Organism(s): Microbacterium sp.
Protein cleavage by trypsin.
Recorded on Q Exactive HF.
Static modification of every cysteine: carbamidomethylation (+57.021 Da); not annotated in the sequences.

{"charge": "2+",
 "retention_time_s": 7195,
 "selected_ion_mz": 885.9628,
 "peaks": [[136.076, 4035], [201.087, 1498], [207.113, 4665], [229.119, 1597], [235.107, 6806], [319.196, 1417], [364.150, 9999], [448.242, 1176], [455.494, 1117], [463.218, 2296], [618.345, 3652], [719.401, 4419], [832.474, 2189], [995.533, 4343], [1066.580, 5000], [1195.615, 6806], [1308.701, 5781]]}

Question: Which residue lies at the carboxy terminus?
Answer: K, lysine.

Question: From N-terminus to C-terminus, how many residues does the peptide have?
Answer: Peptide length = 16 residues.

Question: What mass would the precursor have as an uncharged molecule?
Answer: The value is 1769.911 Da, the product of (m/z − 1.00728) and 2.

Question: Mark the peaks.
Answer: 319.196: y3 +TAK | 448.242: y4 +E | 618.345: y6 +GL | 719.401: y7 +T | 832.474: y8 +L | 995.533: y9 +Y | 1066.580: y10 +A | 1195.615: y11 +E | 1308.701: y12 +I | 235.107: b2 +YA | 364.150: b3 +E | 463.218: b4 +V | 207.113: a2 | 201.087: AE internal | 229.119: EV internal | 136.076: imm(Y)

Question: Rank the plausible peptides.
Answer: YAEVIEAYLTGLETAK
Estimated probability: 99%
Alternatives: none

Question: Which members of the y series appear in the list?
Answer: y3, y4, y6, y7, y8, y9, y10, y11 and y12.

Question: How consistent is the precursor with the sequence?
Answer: The calculated value is m/z 885.9616, and the resulting error is +1.3 ppm.